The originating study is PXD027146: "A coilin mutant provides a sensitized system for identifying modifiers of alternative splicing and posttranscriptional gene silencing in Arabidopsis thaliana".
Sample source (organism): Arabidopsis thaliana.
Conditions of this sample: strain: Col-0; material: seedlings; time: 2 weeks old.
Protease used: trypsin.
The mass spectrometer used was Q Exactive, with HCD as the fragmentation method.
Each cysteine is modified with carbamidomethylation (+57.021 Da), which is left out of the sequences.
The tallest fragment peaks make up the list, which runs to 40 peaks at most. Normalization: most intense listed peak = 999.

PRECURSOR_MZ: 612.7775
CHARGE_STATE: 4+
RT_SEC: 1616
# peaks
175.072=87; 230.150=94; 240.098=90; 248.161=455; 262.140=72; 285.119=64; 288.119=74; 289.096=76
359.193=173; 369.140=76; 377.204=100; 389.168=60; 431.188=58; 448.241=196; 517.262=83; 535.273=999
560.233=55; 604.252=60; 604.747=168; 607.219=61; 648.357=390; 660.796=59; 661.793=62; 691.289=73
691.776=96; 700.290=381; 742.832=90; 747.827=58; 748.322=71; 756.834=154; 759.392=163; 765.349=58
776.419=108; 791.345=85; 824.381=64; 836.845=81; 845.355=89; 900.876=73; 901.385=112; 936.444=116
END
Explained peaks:
248.16  y2
377.20  y3
448.24  y4
535.27  y5
648.36  y6
776.42  y7
936.44  y8
175.07  b2
431.19  b4
560.23  b5
700.29  b12^2
756.83  b13^2
836.85  b14^2
900.88  b15^2
230.15  y2-18
359.19  y3-18
517.26  y5-18
759.39  y7-17
285.12  b3-18
691.29  b12-18^2
691.78  b12-17^2
747.83  b13-18^2
748.32  b13-17^2
288.12  internal-SAE
289.10  internal-CQ
389.17  internal-SAET
901.39  b15^2 isotope
Match: SSQQEESKEHNDLCQLSAETK (confidence 0.99)
Modifications: only the fixed ones
Formula: C97H158N30O42S
Error: -2.5 ppm
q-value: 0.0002
From protein: Coilin (COIL, Q8RWK8)
Residues: 234-254
Taxon: Arabidopsis thaliana